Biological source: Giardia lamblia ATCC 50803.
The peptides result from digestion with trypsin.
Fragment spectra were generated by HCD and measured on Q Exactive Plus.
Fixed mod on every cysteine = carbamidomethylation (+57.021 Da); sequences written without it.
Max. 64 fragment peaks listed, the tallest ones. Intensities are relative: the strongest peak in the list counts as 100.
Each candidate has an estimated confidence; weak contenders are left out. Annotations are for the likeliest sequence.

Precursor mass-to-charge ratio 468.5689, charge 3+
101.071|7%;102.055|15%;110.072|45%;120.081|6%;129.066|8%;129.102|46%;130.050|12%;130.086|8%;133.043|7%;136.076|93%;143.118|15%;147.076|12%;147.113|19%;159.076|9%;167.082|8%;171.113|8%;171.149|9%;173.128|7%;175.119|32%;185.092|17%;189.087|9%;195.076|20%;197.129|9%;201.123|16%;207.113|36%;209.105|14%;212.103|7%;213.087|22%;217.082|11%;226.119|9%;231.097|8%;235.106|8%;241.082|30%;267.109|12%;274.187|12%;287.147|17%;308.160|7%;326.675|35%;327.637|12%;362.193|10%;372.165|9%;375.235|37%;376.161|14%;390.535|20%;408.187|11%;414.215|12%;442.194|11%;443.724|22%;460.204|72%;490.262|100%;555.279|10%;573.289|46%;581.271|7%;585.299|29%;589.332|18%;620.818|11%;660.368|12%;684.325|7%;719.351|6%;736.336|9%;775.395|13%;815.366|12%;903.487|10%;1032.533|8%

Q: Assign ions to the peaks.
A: y(1) 175.119; y(2) 274.187; y(3) 375.235; y(4) 490.262; y(5) 589.332; y(6) 660.368; y(7) 775.395; y(8) 903.487; y(9) 1032.533; y(10)^2 585.299; y(10)^3 390.535; y(11)^2 620.818; y(11)^3 414.215; b(2) 235.106; b(3) 372.165; b(7) 815.366; b(7)^2 408.187; a(2) 207.113; int. AV-CO 143.118; int. AV 171.113; int. TV-CO 173.128; int. DT-CO 189.087; int. TV 201.123; int. AH 209.105; int. DT 217.082; int. HE 267.109; imm(E) 102.055; imm(H) 110.072; imm(Y) 136.076

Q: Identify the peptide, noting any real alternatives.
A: YAHEKDAVDTVR
Est. probability: 99%